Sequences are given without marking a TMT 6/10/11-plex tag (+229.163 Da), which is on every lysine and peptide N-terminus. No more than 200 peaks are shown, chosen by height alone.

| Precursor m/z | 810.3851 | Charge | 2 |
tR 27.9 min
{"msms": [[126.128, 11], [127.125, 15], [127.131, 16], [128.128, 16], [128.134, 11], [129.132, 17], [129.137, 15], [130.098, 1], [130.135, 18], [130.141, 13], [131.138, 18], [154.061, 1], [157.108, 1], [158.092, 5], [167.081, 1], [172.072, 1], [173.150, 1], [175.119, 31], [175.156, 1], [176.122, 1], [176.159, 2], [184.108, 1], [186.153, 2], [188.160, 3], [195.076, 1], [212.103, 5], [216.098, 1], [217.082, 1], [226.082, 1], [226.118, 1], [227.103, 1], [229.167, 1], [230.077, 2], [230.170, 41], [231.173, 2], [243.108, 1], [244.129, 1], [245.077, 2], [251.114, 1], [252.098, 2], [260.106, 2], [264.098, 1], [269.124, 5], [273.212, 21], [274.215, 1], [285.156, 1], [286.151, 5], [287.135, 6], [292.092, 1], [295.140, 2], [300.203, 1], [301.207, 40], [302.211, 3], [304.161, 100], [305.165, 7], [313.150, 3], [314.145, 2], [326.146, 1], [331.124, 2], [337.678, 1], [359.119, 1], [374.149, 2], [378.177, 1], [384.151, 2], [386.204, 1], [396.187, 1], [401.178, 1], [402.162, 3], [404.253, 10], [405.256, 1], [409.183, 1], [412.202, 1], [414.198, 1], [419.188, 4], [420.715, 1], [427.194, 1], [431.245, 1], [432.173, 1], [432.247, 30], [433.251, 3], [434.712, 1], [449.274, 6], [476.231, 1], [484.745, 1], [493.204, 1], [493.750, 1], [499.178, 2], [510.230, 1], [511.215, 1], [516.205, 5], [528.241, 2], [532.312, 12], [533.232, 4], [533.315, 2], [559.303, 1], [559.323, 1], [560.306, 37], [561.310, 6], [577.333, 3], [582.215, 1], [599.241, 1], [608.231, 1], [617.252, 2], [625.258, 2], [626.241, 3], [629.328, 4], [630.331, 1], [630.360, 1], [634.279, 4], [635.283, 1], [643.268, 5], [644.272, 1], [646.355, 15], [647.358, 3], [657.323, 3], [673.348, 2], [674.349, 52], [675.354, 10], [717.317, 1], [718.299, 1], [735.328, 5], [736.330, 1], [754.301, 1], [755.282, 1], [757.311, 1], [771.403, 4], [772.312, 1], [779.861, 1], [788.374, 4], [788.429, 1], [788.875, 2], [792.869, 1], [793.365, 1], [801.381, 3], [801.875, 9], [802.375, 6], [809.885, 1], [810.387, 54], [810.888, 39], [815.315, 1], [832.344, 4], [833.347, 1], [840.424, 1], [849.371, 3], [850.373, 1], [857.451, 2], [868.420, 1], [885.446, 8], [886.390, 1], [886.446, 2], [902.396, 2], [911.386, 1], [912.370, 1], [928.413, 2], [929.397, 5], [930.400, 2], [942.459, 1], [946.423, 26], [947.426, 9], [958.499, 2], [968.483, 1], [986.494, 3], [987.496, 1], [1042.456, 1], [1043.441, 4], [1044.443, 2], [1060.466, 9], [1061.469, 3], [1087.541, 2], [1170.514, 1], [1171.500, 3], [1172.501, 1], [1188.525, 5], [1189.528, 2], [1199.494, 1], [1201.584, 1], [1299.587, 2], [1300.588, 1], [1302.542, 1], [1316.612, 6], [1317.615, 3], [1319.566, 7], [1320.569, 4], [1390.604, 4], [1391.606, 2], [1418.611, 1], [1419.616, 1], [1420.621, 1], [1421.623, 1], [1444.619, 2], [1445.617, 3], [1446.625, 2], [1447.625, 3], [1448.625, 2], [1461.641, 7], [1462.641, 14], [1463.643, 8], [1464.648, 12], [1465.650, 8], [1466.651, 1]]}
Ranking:
- AMQNPNTTNDER [confident, 99%]
PTMs: only the fixed ones
Elemental formula: C61[13C]4H107N20[15N]O25S
Protein's organism: Drosophila melanogaster
Residues the ladder does not order: none
Peak identities: 175.119 y1; 304.161 y2; 419.188 y3; 533.232 y4; 634.279 y5; 735.328 y6; 849.371 y7; 946.423 y8; 1060.466 y9; 1188.525 y10; 1319.566 y11; 301.207 b1; 432.247 b2; 560.306 b3; 674.349 b4; 771.403 b5; 885.446 b6; 986.494 b7; 1087.541 b8; 1201.584 b9; 1316.612 b10; 157.108 y1-H2O; 158.092 y1-NH3; 286.151 y2-H2O; 287.135 y2-NH3; 401.178 y3-H2O; 402.162 y3-NH3; 516.205 y4-NH3; 617.252 y5-NH3; 717.317 y6-H2O; 718.299 y6-NH3; 832.344 y7-NH3; 928.413 y8-H2O; 929.397 y8-NH3; 1042.456 y9-H2O; 1043.441 y9-NH3; 1170.514 y10-H2O; 1171.500 y10-NH3; 1302.542 y11-NH3; 657.323 b4-NH3; 868.420 b6-NH3; 968.483 b7-H2O; 1299.587 b10-NH3; 273.212 a1; 404.253 a2; 532.312 a3; 646.355 a4; 857.451 a6; 958.499 a7; 801.381 precursor-H2O++; 801.875 precursor-NH3++; 810.387 precursor++; 184.108 NP-CO internal; 212.103 NP internal; 216.098 NT internal; 217.082 DE-CO internal; 230.077 ND internal; 243.108 QN internal; 245.077 DE internal; 260.106 MQ internal; 295.140 PNT-H2O internal; 313.150 PNT internal; 326.146 NPN internal; 331.124 TND internal; 359.119 NDE internal; 374.149 MQN internal; 414.198 PNTT internal; 427.194 NPNT internal; 432.173 TTND internal; 528.241 PNTTN internal; 643.268 PNTTND internal; 230.170 cleaved tag; 126.128 reporter ion; 127.125 reporter ion; 127.131 reporter ion; 128.128 reporter ion; 128.134 reporter ion; 129.132 reporter ion; 129.137 reporter ion; 130.135 reporter ion; 130.141 reporter ion; 131.138 reporter ion; 176.122 y1 M+1; 231.173 cleaved tag M+1; 274.215 a1 M+1; 302.211 b1 M+1; 305.165 y2 M+1; 405.256 a2 M+1; 433.251 b2 M+1; 533.315 a3 M+1; 561.310 b3 M+1; 635.283 y5 M+1; 644.272 PNTTND internal M+1; 647.358 a4 M+1; 675.354 b4 M+1; 736.330 y6 M+1; 802.375 precursor-NH3++ M+1; 810.888 precursor++ M+1; 833.347 y7-NH3 M+1; 850.373 y7 M+1; 886.446 b6 M+1; 930.400 y8-NH3 M+1; 947.426 y8 M+1; 987.496 b7 M+1; 1044.443 y9-NH3 M+1; 1061.469 y9 M+1; 1172.501 y10-NH3 M+1; 1189.528 y10 M+1; 1300.588 b10-NH3 M+1; 1317.615 b10 M+1; 1320.569 y11 M+1

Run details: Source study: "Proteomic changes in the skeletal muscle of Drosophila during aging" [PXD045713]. Organism of origin: Drosophila melanogaster. The sample: run type: fraction series; strain: w1118; material: thorax (skeletal muscle), male; mixed conditions: age 1 week and 8 weeks; fraction: 4. Digestion enzyme: trypsin. Setup: Orbitrap Fusion, HCD.